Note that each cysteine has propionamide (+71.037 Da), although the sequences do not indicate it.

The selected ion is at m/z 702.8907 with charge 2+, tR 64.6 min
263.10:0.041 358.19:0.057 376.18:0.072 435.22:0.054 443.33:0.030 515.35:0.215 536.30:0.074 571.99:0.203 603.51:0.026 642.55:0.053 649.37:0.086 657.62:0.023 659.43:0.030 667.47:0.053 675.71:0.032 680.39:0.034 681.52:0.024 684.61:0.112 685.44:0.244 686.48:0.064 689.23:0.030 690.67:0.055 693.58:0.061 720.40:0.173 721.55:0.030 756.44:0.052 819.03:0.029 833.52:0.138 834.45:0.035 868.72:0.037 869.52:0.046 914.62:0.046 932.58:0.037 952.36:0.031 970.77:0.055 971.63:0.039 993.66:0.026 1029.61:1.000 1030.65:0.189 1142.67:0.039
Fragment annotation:
- y5, 435.22
- y6 +T, 536.30
- y7 +I, 649.37
- y8 +A, 720.40
- y9 +I, 833.52
- y10 +V, 932.58
- y11 +P, 1029.61
- y11 2+, 515.35
- y12 +I, 1142.67
- y12 2+, 571.99
- b2 +FD, 263.10
- b3 +I, 376.18
- b6 +PVI, 685.44
- b7 +A, 756.44
- b8 +I, 869.52
- y10-H2O, 914.62
- b3-H2O, 358.19
- b6-H2O, 667.47
- b6 isotope, 686.48
- y8 isotope, 721.55
- y9 isotope, 834.45
- y11 isotope, 1030.65
Interpretation: FDIPVIAITGSSGK
Confidence: high, 99%
Alternatives: -
Mods: none
Theoretical neutral mass: 1403.7660 Da
Error: +0.6 ppm
Bond coverage: 8 of 13
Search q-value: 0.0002
Precursor neutral mass: 1403.767 Da

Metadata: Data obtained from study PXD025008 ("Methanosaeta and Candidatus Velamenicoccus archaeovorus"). Proteins were proteolysed with trypsin. The mass spectrometer used was LTQ Orbitrap Velos, with CID as the fragmentation method. Low-resolution MS/MS; allow 0.5 m/z on fragment masses.